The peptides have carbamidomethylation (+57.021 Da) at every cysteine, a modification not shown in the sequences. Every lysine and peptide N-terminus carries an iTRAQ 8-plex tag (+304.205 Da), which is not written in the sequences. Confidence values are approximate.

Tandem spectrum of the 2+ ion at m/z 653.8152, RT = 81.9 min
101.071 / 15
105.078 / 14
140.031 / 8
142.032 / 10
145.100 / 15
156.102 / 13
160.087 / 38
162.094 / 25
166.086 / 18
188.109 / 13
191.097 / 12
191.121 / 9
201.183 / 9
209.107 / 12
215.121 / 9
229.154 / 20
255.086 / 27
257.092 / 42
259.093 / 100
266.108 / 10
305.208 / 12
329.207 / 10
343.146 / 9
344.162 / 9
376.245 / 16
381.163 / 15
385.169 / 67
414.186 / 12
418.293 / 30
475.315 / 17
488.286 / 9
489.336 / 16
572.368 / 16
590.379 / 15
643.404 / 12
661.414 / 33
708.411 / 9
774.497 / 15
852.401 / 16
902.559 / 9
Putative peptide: AVM(ox)DDFAAF - 50%
Neutral mass: 1305.616 Da
Ions assigned:
166.086: y1
376.245: b1
475.315: b2
852.401: b5

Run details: Species: Homo sapiens. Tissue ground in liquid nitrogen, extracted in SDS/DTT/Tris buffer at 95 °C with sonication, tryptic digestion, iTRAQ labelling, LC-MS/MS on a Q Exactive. Digested with trypsin. Recorded on Q Exactive.